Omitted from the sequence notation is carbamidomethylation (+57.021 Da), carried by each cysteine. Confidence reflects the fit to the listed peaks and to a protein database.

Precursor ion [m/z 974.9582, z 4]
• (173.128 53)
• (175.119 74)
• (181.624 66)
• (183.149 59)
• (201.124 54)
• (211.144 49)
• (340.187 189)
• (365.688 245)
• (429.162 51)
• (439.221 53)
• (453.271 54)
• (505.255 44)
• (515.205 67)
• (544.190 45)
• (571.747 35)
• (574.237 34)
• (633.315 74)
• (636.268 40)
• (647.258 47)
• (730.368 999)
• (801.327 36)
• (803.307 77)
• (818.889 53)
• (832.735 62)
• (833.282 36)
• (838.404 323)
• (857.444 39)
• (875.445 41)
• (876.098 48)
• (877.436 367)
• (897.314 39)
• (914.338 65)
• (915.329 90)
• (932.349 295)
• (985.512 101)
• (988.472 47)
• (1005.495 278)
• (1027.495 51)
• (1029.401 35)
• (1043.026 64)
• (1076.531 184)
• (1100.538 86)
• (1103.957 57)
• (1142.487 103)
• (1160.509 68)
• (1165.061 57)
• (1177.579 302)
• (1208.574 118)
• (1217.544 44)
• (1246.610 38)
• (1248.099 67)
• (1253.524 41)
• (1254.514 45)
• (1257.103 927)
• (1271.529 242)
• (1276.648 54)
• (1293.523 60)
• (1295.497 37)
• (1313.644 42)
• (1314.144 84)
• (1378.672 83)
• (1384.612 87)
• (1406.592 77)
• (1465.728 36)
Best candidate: VTEDENDEPIEIPSEDDGTVLLSTVTAQFPGACGLR, carrying a sodium ion in place of a proton (+21.982 Da) at an undetermined site (prob. 0.90)
Source protein: TAR DNA-binding protein 43 (Tardbp, A0A8C2LUF5) | Location: 7-42 | Precursor neutral mass: 3895.804 Da
Identified fragments: 175.119 y1, 505.255 y4, 633.315 y6, 730.368 y7, 365.688 y7 2+, 877.436 y8, 439.221 y8 2+, 1005.495 y9, 1076.531 y10, 1177.579 y11, 1276.648 y12, 1043.026 y20 2+, 1100.538 y21 2+, 1165.061 y22 2+, 1208.574 y23 2+, 1257.103 y24 2+, 1313.644 y25 2+, 201.124 b2, 574.237 b5, 803.307 b7, 932.349 b8, 1029.401 b9, 1142.487 b10, 1271.529 b11, 1384.612 b12, 988.472 y9-NH3, 1248.099 y24-H2O 2+, 914.338 b8-H2O, 915.329 b8-NH3, 1253.524 b11-H2O, 173.128 a2, 183.149 internal PI-CO, 211.144 internal PI, 340.187 internal EPI, 429.162 internal PSED, 453.271 internal PIEI, 1314.144 y25 2+ 13C

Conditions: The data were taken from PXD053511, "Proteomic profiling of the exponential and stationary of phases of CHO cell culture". The biological source of the sample is Cricetulus griseus. Sample conditions: strain: CHO-K1GS (non-antibody producing); material: cell pellet; medium: CD FortiCHO with 4 mM L-glutamine; treatment: cycloheximide before harvest; dose: 100 µg/ml for 5 min; time: 96 h (exponential phase). Cleaved with trypsin. Mass spectrometer Orbitrap Eclipse, fragmentation HCD.